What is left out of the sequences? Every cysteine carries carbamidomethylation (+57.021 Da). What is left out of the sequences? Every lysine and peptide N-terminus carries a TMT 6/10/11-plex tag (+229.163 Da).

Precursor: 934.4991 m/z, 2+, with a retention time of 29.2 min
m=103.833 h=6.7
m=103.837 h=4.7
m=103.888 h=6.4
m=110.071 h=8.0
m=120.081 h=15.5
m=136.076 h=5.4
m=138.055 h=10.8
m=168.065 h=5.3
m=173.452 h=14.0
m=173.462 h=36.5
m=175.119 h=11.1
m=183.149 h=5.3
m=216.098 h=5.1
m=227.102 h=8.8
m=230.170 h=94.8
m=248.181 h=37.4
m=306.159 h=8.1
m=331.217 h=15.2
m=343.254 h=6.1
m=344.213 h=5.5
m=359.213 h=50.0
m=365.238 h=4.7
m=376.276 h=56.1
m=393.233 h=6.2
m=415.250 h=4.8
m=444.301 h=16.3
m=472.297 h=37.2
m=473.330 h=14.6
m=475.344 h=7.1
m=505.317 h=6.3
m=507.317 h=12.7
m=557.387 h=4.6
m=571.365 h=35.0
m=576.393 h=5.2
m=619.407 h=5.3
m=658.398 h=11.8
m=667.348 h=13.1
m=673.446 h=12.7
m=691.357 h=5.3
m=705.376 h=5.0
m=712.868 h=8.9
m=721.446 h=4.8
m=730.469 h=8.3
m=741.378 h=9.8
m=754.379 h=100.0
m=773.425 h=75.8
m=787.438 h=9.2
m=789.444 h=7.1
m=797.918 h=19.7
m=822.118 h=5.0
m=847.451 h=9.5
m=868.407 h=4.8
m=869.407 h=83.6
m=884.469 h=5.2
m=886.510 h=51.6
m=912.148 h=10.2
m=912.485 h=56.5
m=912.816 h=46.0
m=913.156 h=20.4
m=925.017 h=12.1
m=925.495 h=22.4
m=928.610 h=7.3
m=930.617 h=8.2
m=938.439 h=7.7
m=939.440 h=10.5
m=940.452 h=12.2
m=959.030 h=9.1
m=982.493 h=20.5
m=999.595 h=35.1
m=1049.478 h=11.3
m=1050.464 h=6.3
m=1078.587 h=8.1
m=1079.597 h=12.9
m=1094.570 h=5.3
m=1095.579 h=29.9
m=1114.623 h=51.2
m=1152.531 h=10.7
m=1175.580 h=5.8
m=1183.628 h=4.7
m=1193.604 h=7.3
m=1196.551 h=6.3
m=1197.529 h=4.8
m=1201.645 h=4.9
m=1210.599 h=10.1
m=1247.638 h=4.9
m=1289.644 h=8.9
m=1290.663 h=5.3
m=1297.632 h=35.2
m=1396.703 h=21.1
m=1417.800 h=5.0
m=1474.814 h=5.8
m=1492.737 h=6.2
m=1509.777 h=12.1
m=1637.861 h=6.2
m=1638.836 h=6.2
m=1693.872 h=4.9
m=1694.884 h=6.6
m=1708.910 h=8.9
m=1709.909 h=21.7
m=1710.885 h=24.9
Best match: EIVSDLIDSCMK (prob. 99%)
Mods: only the fixed ones; Chemical formula: C74[13C]8H140N16[15N]2O26S2; Calculated mass: 1866.9837 Da; Matched intensity: 54%; Backbone bonds with an ion: 11 of 11; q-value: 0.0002; Protein match: A-kinase anchor protein 4 (AKAP4, Q5JQC9)
Interpreted peaks:
* 754.379 = y4
* 230.170 = intact tag
* 869.407 = y5
* 773.425 = b5
* 376.276 = y1
* 886.510 = b6
* 1114.623 = b8
* 359.213 = b1
* 472.297 = b2
* 1297.632 = y9
* 999.595 = b7
* 571.365 = b3
* 1095.579 = y7
* 925.495 = p-H2O++
* 1396.703 = y10
* 982.493 = y6
* 444.301 = a2
* 331.217 = a1
* 667.348 = y3
* 507.317 = y2
* 1509.777 = y11
* 658.398 = b4
* 1210.599 = y8
* 1492.737 = b11
* 1201.645 = b9

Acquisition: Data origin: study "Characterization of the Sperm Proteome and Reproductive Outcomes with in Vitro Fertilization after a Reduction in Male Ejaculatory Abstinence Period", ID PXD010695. organism=Homo sapiens. The protease used was trypsin. The fragmentation method was HCD, and the measurements were made on Orbitrap Fusion.